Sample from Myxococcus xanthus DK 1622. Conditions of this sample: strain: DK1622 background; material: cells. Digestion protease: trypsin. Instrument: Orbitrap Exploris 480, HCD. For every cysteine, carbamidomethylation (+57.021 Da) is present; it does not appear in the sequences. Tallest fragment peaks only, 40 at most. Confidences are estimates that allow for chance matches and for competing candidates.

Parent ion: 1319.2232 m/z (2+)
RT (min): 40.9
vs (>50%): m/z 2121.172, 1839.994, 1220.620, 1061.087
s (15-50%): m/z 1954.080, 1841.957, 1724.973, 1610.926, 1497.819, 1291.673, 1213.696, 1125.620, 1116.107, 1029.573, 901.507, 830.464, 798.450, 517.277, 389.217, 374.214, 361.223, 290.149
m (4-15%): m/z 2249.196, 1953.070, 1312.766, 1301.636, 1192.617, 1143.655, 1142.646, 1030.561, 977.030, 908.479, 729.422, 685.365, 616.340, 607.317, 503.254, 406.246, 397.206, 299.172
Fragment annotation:
374.214 y4
503.254 y5 +E
616.340 y6 +L
729.422 y7 +L
830.464 y8 +T
901.507 y9 +A
1029.573 y10 +Q
1142.646 y11 +I
1213.696 y12 +A
1312.766 y13 +V
1497.819 y15 +GQ
1610.926 y16 +L
1724.973 y17 +N
1839.994 y18 +N[+0.9840]
1953.070 y19 +I
977.030 y19²⁺
2121.172 y21 +PA
1061.087 y21²⁺
2249.196 y22 +Q
290.149 b3 +FAA
389.217 b4 +V
517.277 b5 +Q
685.365 b7 +PA
798.450 b8 +I
1125.620 y11-NH3
1116.107 y22-H2O²⁺
361.223 a4
299.172 int AVQ
397.206 int PAIN[+0.9840]
1143.655 y11 iso1
1954.080 y19 iso1
Peptide candidates:
1) FAAVQPAIN[+0.9840]NLGQVAIQATLLEAAGR: 80%
2) FAAVQPAINN[+0.9840]LGQVAIQATLLEAAGR: 15%
The fragments leave the site open.
Organism: Myxococcus xanthus
Measured neutral mass: 2636.432 Da